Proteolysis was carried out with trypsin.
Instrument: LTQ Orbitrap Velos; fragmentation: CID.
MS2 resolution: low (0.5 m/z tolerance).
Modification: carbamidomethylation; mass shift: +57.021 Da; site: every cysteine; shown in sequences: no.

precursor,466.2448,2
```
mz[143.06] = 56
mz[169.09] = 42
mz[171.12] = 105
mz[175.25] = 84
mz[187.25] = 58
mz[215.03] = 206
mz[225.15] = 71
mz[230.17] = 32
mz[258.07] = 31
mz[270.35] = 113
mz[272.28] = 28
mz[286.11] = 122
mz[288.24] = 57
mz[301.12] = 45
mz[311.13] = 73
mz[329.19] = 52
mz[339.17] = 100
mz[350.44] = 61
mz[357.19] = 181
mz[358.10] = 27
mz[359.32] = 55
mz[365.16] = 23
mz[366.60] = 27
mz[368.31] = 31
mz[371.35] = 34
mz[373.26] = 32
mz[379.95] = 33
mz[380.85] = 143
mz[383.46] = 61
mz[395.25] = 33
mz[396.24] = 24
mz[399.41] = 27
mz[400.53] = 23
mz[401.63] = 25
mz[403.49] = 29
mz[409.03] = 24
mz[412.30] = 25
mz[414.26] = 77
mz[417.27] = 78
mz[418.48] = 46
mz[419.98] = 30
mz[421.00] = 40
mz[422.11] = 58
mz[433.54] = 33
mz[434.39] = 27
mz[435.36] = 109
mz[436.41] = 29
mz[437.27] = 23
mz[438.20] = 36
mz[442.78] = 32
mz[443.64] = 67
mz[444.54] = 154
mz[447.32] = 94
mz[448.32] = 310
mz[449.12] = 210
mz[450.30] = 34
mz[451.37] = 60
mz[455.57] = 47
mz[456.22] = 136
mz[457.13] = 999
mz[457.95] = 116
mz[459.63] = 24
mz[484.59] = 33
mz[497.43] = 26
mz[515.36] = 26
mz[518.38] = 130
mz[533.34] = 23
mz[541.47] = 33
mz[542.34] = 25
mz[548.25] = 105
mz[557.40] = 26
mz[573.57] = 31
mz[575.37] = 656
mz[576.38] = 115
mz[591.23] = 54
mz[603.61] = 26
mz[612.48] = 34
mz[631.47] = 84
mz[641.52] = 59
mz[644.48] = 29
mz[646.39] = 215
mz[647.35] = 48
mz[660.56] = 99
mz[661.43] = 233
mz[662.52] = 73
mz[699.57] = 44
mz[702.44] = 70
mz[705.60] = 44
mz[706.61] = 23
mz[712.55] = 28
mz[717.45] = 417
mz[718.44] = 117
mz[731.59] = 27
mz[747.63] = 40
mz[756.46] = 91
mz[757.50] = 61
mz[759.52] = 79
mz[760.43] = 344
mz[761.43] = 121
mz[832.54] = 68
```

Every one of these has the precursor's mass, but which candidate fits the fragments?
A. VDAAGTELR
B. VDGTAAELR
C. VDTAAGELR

A (VDAAGTELR).

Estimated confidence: 0.99
Identified fragments: y1+ at 175.25, b2+ at 215.03, b3+ at 286.11, y2+ at 288.24, b4-H2O+ at 339.17, b4+ at 357.19, b4+ M+1 at 358.10, b5+ at 414.26, y3+ at 417.27, p-H2O++ at 457.13, b6+ at 515.36, y4+ at 518.38, y5+ at 575.37, y5+ M+1 at 576.38, y6+ at 646.39, y6+ M+1 at 647.35, y7+ at 717.45, y7+ M+1 at 718.44, y8+ at 832.54